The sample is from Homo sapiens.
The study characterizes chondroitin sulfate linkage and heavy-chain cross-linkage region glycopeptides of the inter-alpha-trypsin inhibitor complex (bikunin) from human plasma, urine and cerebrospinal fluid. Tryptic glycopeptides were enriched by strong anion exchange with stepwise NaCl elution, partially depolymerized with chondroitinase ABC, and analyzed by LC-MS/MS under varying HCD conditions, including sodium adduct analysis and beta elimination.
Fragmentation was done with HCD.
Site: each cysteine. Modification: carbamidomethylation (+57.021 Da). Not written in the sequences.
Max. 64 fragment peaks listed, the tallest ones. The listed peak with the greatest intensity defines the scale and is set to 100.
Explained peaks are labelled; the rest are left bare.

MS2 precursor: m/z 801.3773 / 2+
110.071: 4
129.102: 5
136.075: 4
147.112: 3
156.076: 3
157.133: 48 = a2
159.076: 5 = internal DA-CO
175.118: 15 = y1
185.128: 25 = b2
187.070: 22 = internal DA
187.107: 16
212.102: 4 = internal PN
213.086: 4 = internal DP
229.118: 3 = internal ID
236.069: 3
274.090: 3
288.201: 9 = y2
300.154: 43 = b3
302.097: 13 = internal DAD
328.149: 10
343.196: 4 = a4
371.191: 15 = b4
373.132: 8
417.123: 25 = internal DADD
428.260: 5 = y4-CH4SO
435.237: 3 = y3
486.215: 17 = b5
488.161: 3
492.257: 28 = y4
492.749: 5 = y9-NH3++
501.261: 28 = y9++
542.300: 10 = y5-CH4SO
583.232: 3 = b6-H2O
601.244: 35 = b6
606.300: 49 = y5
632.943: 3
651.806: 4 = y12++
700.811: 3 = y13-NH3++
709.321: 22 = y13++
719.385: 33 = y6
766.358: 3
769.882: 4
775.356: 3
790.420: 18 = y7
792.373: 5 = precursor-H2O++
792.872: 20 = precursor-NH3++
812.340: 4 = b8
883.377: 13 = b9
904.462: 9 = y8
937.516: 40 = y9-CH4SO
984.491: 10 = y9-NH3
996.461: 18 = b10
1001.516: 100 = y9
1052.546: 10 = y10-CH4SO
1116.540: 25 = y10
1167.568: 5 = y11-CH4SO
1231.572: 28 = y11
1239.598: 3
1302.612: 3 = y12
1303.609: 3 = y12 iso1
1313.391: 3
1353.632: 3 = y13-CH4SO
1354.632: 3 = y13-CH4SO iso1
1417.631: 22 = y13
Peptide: AIDADDPNALNGM(+15.99)LR
Confidence: 99%
Competing matches: nothing close
PTMs: oxidation on M13
Theoretical neutral mass: 1600.7515 Da
Organism: Homo sapiens
Precursor neutral mass: 1600.740 Da
Order not fixed by the main ion series: A1-I2